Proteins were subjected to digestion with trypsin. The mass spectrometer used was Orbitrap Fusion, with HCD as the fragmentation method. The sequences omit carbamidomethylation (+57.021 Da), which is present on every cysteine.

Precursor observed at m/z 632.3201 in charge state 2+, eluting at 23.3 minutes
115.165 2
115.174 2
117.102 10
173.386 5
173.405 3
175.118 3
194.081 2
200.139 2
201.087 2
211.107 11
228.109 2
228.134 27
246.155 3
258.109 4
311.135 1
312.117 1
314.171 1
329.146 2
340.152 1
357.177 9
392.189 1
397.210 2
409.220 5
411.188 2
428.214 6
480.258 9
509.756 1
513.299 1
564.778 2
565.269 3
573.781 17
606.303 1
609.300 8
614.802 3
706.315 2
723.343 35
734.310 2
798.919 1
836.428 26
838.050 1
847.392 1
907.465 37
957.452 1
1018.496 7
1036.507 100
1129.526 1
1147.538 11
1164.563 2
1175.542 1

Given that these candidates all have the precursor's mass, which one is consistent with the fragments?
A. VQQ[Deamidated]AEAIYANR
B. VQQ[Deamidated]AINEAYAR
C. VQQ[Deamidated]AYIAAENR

Answer: B
Counting the matched b and y ions gives 8 for A, 13 for B and 8 for C.

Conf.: near certain
Marked peaks: 1036.51 = y9 | 907.47 = y8 | 723.34 = y6 | 228.13 = b2 | 836.43 = y7 | 573.78 = y10-H2O^2 | 1147.54 = y10-NH3 | 211.11 = b2-NH3 | 480.26 = y4 | 357.18 = b3 | 609.30 = y5 | 428.21 = b4 | 409.22 = y3 | 258.11 = int(QQ[Deamidated]) | 246.16 = y2 | 175.12 = y1 | 329.15 = int(QQ[Deamidated]A) | 1164.56 = y10 | 706.32 = y6-NH3 | 200.14 = a2 | 411.19 = b4-NH3 | 201.09 = int(Q[Deamidated]A) | 314.17 = int(Q[Deamidated]AI) | 340.15 = b3-NH3 | 509.76 = y9-H2O^2 | 392.19 = y3-NH3